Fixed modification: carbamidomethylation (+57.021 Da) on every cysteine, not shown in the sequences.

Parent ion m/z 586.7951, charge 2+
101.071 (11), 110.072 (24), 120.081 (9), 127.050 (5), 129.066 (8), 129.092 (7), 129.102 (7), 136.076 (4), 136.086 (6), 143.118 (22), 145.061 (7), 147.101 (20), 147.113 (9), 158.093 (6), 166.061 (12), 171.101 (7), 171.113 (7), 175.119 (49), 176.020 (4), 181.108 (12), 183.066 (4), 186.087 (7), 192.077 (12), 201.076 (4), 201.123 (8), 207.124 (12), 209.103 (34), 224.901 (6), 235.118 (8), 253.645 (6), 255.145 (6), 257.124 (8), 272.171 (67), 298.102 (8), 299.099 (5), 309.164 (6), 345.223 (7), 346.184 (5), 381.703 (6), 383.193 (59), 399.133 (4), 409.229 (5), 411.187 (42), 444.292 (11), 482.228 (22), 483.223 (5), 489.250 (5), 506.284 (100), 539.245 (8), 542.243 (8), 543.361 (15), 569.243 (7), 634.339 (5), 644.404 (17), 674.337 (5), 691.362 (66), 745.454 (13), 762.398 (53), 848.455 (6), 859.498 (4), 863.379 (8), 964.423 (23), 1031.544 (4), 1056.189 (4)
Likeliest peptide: [-17.0265]-QEGLAGQPHPR, probability 99%
PTMs: cyclisation to pyroglutamate on the N-terminus; Precursor error: +1.9 ppm; Explained intensity: 66%; Cleavages seen: 8 of 10; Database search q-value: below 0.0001
Assignments:
ion	m/z
y(1)	175.119
y(2)	272.171
y(3)	409.229
y(4)	506.284
y(5)	634.339
y(6)	691.362
y(6)²⁺	346.184
y(7)	762.398
y(7)²⁺	381.703
b(3)	298.102
b(4)	411.187
b(5)	482.228
b(6)	539.245
y(1)-NH3	158.093
y(2)-NH3	255.145
y(4)-NH3	489.250
y(5)-NH3²⁺	309.164
y(6)-NH3	674.337
a(4)	383.193
internal AG	129.066
internal GL-CO	143.118
internal GL	171.113
internal GQ	186.087
internal PH-CO	207.124
internal PH	235.118
internal AGQ	257.124
Imm-Q	101.071
Imm-H	110.072

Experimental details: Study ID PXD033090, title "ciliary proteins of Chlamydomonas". Sample source (organism): Chlamydomonas reinhardtii. The sample: strain: 21gr (CC-1690, mt+); genotype: wild type; material: cilia. Cleavage enzyme: trypsin. Which instrument and fragmentation? Q Exactive HF and HCD.